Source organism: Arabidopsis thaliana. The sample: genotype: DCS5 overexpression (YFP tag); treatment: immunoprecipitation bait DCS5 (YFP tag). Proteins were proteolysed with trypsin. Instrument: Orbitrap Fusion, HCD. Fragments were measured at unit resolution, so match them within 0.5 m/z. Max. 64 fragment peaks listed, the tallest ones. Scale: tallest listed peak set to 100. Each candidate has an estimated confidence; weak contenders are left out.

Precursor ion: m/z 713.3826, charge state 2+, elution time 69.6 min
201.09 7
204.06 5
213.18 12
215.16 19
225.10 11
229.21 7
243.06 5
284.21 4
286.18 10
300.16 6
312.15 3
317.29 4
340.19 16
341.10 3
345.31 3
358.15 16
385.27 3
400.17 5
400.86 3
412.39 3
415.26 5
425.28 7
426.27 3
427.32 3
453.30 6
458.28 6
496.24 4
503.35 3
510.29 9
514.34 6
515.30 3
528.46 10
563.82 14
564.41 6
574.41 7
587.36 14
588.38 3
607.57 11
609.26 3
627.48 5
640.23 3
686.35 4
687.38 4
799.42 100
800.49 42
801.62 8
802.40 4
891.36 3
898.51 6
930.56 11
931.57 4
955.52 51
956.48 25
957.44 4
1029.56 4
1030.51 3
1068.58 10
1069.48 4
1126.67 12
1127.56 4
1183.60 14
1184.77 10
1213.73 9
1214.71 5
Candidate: EIDIGVPDEIGRL
Reliability: 99%
Modifications: none | Monoisotopic mass: 1424.7511 Da | Precursor error: -0.3 ppm | Intensity explained: 61% | Neutral mass: 1424.751 Da | Termini: one end was not made by the enzyme
Assigned peaks: {"215.16": "a2", "225.10": "b2-H2O", "243.06": "b2", "340.19": "b3-H2O", "345.31": "y3", "358.15": "b3", "400.17": "y7++", "453.30": "b4-H2O", "458.28": "y4", "510.29": "b5-H2O", "587.36": "y5", "588.38": "y5 isotope", "609.26": "b6-H2O", "799.42": "y7", "800.49": "y7 isotope", "898.51": "y8", "955.52": "y9", "956.48": "y9 isotope", "1068.58": "y10", "1069.48": "y10 isotope", "1183.60": "y11", "1184.77": "y11 isotope"}